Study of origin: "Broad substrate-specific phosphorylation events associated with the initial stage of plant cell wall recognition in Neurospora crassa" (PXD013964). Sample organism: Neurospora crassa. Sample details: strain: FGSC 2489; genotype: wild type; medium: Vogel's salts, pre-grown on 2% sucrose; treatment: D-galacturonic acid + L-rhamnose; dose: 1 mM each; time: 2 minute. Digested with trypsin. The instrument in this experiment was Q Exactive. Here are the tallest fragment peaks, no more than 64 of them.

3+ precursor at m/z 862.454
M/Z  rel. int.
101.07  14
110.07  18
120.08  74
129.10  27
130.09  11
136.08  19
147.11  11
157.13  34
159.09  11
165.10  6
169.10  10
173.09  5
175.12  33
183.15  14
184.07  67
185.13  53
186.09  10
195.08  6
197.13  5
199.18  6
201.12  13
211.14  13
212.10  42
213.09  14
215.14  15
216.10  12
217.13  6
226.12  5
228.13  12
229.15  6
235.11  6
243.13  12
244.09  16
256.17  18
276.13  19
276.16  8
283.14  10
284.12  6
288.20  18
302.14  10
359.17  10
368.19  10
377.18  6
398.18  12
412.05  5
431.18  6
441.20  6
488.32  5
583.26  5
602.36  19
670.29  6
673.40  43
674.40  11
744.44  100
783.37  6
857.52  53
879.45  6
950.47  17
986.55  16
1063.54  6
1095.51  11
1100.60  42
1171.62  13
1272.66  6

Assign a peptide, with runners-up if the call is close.
ALAPNWGQSIFQTANEIAANTVLR, 0.99

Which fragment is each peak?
{"immonium Q": 101.07, "immonium F": 120.08, "a2": 157.13, "immonium W": 159.09, "AP internal": 169.10, "TA internal": 173.09, "y1": 175.12, "b2": 185.13, "GQ internal": 186.09, "SI internal": 201.12, "PN internal": 212.10, "EI-CO internal": 215.14, "QS internal": 216.10, "EI internal": 243.13, "NE internal": 244.09, "b3": 256.17, "FQ internal": 276.13, "APN internal": 283.14, "y2": 288.20, "FQT-H2O internal": 359.17, "FQT internal": 377.18, "y4": 488.32, "PNWGQ internal": 583.26, "y5": 602.36, "PNWGQS internal": 670.29, "y6": 673.40, "y7": 744.44, "y8": 857.52, "y9": 986.55, "y10": 1100.60}

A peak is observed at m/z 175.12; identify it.
The ion y1 gives the peak at m/z 175.12; it corresponds to the last residue (R), charge 1+.

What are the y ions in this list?
y1, y2, y4, y5, y6, y7, y8, y9 and y10.

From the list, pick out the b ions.
b2 and b3.